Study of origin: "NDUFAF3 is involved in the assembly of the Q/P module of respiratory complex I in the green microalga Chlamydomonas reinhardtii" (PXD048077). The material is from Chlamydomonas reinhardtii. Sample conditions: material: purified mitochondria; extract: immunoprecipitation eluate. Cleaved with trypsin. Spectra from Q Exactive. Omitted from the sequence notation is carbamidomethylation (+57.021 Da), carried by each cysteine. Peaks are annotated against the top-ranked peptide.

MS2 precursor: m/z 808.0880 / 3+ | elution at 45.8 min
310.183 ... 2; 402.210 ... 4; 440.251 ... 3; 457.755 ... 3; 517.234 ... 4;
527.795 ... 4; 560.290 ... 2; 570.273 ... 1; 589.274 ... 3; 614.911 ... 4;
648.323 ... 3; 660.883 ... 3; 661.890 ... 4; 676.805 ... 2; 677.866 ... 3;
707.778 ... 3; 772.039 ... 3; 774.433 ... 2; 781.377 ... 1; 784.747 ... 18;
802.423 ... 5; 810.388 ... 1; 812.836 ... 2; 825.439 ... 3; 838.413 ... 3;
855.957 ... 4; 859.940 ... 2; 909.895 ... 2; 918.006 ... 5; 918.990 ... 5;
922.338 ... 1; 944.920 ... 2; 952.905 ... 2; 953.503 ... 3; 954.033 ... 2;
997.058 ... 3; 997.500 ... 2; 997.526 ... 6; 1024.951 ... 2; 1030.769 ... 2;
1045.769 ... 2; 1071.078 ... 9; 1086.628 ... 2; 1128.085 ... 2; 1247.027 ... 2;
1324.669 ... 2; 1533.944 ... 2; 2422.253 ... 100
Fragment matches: 2422.25 [prec], 802.42 [prec-NH3+++], 918.01 [y17++], 527.80 [y9++], 517.23 [b5], 855.96 [b17++], 953.50 [y18++], 825.44 [y7], 838.41 [b9-NH3], 570.27 [b6-H2O]
Matches: {"APNFSAPAVVDGEITKISLSDYK": "toss-up"}